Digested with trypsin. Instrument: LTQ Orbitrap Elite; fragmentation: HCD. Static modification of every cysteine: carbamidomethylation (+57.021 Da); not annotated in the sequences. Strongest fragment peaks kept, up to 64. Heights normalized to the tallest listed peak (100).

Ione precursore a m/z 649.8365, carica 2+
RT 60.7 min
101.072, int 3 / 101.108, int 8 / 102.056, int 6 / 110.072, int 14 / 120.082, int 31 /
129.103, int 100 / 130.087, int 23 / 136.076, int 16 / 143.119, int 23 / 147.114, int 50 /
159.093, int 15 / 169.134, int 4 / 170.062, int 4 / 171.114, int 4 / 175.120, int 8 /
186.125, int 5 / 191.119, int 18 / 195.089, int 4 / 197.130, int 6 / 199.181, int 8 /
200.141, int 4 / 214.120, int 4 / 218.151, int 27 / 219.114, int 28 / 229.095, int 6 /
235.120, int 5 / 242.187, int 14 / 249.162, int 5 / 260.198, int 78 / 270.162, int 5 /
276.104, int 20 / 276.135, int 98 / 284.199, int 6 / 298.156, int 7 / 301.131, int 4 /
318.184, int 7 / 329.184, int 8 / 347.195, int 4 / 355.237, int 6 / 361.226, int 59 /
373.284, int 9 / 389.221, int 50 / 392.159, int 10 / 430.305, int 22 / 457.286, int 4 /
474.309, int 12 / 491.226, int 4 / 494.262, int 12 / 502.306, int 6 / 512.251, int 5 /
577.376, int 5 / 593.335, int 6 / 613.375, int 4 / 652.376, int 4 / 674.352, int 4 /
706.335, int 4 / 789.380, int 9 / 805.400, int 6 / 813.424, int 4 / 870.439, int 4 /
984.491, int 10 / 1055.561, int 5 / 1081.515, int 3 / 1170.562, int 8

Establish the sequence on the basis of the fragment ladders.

Charge 2+ and m/z 649.8365 put the neutral mass of the precursor at 1297.658 Da.

y series read C-terminus first; origin at water plus a proton (19.018):
y1 147.114: +128.096 = K
y2 218.151: +71.037 = A
y3 347.195: +129.044 = E
y4 494.262: +147.067 = F
y5 593.335: +99.073 = V
y7 870.439: +277.104 = possibly N + Y
y8 984.491: +114.052 = N
y9 1170.562: +186.071 = W
The gap from the last y ion to the whole peptide (MH+) is 128.10, which corresponds to K

b-ion series, N-terminus onward, starting at 1.007 (a proton):
b? 706.335: +705.328 = an unassigned stretch
b? 805.400: +99.065 = V
b? 1081.515: +276.115 = possibly E + F
Beyond the last b ion, up to the whole peptide (MH+, less water): 199.14 = possibly A + K

Result: KWN<gap 277.104>VFEAK, incomplete where a mass is shown.

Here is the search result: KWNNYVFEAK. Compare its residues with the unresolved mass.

- NY: calculated 277.106, observed 277.104
Calculated mass 1297.646 Da; observed 1297.658 Da.

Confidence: 99%
Ion assignments:
mz,ion
101.108,a1
102.056,imm. E
120.082,imm. F
129.103,y1-18
130.087,y1-17
136.076,imm. Y
147.114,y1
159.093,imm. W
200.141,y2-18
218.151,y2
298.156,b2-17
329.184,y3-18
347.195,y3
392.159,int. NNY
491.226,int. NNYV
494.262,y4
593.335,y5
706.335,b5
805.400,b6
870.439,y7
984.491,y8
1081.515,b8
1170.562,y9